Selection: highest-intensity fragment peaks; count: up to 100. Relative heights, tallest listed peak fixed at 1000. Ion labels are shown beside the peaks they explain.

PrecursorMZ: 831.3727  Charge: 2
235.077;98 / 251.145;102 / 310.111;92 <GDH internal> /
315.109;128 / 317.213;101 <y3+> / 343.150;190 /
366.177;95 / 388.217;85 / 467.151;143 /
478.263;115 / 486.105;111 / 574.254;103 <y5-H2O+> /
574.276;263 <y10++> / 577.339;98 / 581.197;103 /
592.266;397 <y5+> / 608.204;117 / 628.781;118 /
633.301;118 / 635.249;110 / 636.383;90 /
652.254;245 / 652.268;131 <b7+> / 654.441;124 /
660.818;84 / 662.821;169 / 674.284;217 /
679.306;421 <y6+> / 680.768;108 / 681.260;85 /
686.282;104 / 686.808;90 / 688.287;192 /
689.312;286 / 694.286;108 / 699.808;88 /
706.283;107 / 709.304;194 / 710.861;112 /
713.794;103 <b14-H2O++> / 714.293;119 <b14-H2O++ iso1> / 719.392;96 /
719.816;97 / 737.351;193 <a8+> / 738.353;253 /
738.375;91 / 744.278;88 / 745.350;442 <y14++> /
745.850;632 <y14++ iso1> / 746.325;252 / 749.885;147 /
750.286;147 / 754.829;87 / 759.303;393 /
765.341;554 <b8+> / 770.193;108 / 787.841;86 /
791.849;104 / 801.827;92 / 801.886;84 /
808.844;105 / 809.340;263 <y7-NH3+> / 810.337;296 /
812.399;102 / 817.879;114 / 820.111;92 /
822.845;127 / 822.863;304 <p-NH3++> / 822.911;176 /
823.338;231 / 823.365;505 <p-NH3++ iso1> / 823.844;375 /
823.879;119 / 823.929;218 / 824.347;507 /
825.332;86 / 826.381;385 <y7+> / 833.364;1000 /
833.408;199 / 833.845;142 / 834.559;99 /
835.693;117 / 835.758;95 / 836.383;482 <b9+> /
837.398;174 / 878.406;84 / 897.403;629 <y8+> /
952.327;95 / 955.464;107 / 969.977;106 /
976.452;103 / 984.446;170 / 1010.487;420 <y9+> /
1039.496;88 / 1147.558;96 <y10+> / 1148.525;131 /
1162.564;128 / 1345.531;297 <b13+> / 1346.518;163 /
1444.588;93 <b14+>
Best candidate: GDLGGDHLAFSC(+57.02)DVAK - near certain, 99%
Mods: carbamidomethylation on C12
Formula: C70H108N20O25S
Calculated mass: 1660.7515 Da
Precursor error: -12.4 ppm
Observed mass: 1660.731 Da

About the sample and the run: Sample conditions: organism: Macaca fascicularis; material: sperm. Proteins were cut into peptides with trypsin. MS instrument: timsTOF Pro.